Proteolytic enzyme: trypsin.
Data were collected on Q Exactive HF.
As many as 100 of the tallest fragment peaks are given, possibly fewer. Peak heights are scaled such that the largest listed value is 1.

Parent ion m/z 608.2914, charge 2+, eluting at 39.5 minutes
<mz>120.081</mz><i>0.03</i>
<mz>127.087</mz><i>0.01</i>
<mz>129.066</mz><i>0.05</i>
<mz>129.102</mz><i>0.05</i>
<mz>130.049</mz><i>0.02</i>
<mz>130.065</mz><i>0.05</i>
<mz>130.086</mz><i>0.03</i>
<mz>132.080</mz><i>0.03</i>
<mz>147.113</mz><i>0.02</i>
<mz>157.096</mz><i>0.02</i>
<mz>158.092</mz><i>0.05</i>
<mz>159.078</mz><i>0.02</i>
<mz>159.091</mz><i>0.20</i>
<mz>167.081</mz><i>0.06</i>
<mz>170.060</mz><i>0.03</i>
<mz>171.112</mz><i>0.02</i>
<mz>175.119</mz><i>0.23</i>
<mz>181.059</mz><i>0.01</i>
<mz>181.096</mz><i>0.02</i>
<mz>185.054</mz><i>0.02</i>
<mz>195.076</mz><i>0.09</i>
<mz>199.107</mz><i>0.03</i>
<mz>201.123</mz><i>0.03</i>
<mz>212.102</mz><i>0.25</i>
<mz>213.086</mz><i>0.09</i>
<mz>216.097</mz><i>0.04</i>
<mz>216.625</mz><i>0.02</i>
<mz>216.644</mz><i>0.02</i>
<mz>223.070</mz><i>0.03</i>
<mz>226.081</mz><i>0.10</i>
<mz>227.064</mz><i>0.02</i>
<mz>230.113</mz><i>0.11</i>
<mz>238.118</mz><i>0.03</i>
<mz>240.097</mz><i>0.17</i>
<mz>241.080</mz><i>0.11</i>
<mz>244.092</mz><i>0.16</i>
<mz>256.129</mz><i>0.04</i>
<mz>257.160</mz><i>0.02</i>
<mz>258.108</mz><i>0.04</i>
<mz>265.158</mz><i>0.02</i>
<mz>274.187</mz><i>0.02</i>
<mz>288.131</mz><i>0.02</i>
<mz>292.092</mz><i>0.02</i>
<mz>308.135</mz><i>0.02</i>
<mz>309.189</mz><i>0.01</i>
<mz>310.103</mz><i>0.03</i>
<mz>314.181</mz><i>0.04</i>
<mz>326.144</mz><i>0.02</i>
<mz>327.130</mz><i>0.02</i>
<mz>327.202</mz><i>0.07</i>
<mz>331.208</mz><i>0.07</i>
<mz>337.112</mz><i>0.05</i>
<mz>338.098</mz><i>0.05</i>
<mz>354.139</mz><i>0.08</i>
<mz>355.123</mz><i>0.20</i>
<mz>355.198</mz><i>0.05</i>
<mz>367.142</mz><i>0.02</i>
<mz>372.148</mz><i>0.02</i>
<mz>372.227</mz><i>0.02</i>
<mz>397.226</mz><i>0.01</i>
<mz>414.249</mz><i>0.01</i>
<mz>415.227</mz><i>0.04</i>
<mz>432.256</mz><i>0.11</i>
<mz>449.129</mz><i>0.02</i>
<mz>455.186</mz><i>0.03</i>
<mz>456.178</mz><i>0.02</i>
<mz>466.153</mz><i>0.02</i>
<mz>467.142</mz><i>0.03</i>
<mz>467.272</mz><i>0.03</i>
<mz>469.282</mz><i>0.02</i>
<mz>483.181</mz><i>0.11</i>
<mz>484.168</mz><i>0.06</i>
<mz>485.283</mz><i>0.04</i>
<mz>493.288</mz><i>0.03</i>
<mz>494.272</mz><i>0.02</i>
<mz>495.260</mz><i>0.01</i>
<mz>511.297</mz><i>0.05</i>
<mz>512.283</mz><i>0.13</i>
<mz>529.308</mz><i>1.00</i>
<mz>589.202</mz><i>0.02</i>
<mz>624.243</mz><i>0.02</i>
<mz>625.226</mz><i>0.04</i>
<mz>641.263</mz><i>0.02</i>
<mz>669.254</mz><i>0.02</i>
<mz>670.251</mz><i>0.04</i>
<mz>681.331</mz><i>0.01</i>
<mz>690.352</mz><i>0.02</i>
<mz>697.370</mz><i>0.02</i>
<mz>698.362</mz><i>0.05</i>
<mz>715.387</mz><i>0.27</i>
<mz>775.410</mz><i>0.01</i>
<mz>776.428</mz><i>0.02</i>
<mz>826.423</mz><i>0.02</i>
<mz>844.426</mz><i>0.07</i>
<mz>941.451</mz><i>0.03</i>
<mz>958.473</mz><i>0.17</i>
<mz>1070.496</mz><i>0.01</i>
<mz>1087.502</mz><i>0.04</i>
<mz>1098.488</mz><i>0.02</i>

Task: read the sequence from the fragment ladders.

At charge 2+, a precursor m/z of 608.2914 gives a neutral mass of 1214.568 Da.

From a start of water plus a proton (19.018), the y ions read from the C-terminal end:
y1 175.119: +156.101 = R
y2 274.187: +99.068 = V
y3 331.208: +57.021 = G
y4 432.256: +101.048 = T
y5 529.308: +97.052 = P
y6 715.387: +186.079 = W
y7 844.426: +129.039 = E
y8 958.473: +114.047 = N
Taking the last y ion from MH+ leaves 257.10 = a gap (could be A + W, or C(+57.02) + P, or E + Q, in either order)

b series from the N-terminal end, starting value H+ (1.007):
b2 258.108: +257.101 = a gap (could be A + W, or C(+57.02) + P, or E + Q, in either order)
b3 372.148: +114.040 = N

Putting the steps together: [257.101]NEWPTGVR. This is not a full sequence.

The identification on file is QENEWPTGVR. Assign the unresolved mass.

257.101 Da is QE, whose residues add up to 257.101.
Peptide mass: 1214.568 Da (calculated).

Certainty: almost certain
Annotated peaks: 175.12 = y1 +R | 274.19 = y2 +V | 331.21 = y3 +G | 432.26 = y4 +T | 529.31 = y5 +P | 265.16 = y5²⁺ | 715.39 = y6 +W | 844.43 = y7 +E | 958.47 = y8 +N | 258.11 = b2 +QE | 372.15 = b3 +N | 158.09 = y1-NH3 | 257.16 = y2-NH3 | 314.18 = y3-NH3 | 414.25 = y4-H2O | 415.23 = y4-NH3 | 511.30 = y5-H2O | 512.28 = y5-NH3 | 697.37 = y6-H2O | 698.36 = y6-NH3 | 826.42 = y7-H2O | 941.45 = y8-NH3 | 1070.50 = y9-NH3 | 240.10 = b2-H2O | 241.08 = b2-NH3 | 354.14 = b3-H2O | 355.12 = b3-NH3 | 483.18 = b4-H2O | 484.17 = b4-NH3 | 670.25 = b5-NH3 | 230.11 = a2 | 129.10 = internal-GV-CO | 157.10 = internal-GV | 159.08 = internal-TG | 171.11 = internal-PT-CO | 181.10 = internal-PT-H2O | 199.11 = internal-PT | 216.10 = internal-EN-CO | 226.08 = internal-EN-H2O | 238.12 = internal-PTG-H2O | 244.09 = internal-EN | 256.13 = internal-PTG | 355.20 = internal-PTGV | 159.09 = imm. W